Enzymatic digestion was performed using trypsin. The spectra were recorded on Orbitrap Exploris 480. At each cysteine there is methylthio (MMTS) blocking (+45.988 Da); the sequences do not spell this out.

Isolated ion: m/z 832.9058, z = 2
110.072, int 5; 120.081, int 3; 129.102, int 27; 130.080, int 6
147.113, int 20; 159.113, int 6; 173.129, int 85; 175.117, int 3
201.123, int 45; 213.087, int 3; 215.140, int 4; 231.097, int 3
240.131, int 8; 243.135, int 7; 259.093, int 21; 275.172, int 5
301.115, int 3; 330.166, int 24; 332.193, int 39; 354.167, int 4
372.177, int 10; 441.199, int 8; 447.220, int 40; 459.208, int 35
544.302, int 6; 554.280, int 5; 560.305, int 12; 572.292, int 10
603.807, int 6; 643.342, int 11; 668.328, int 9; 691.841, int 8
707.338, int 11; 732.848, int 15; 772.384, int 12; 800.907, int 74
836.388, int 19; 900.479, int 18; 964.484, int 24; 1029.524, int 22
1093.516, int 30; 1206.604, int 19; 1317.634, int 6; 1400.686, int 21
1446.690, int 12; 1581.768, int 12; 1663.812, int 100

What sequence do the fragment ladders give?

The neutral mass of the precursor (m/z 832.9058, 2+) is 1663.797 Da.

In the y series, reading runs from the C-terminus and begins at water plus a proton (19.018):
y1 147.113: +128.095 = K
y2 275.172: +128.059 = Q
y3 332.193: +57.021 = G
y4 447.220: +115.027 = possibly D
y5 560.305: +113.085 = L/I
y6 707.338: +147.033 = M(+15.99)
y7 836.388: +129.050 = E
y8 964.484: +128.096 = K
y9 1093.516: +129.032 = E
y10 1206.604: +113.088 = L/I
What is left from the last y ion to MH+: 458.20 = residues not identified by this step

b series from the N-terminal end, starting value H+ (1.007):
b2 201.123: +200.116 = a mass that would fit L/I + S, or T + V
b3 330.166: +129.043 = E
b4 459.208: +129.042 = E
b5 572.292: +113.084 = L/I

These steps get as far as [gap 200.116]EELEKEM[Oxidation]L[gap 115.027]GQK, leaving the gaps open. Leu and Ile weigh the same, so both are written L.

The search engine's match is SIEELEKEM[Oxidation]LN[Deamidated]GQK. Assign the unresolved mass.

Gap 200.116 -> SI (200.116)
Gap 115.027 -> N[Deamidated] (115.027)
Calculated mass 1663.797 Da; observed 1663.797 Da.

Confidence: secure, 99%
Ions assigned: 129.102 y1-H2O; 147.113 y1; 173.129 a2; 201.123 b2; 215.140 internal IE-CO; 231.097 internal EE-CO; 243.135 internal IE; 259.093 internal EE; 275.172 y2; 301.115 internal N[Deamidated]GQ; 330.166 b3; 332.193 y3; 354.167 internal IEE-H2O; 372.177 internal IEE; 441.199 b4-H2O; 447.220 y4; 459.208 b4; 544.302 a5; 554.280 b5-H2O; 560.305 y5; 572.292 b5; 603.807 y10++; 643.342 y6-CH4SO; 668.328 y11++; 707.338 y6; 732.848 y12++; 772.384 y7-CH4SO; 800.907 prec-CH4SO++; 836.388 y7; 900.479 y8-CH4SO; 964.484 y8; 1029.524 y9-CH4SO; 1093.516 y9; 1206.604 y10; 1317.634 y11-H2O; 1400.686 y12-CH4SO; 1446.690 y12-H2O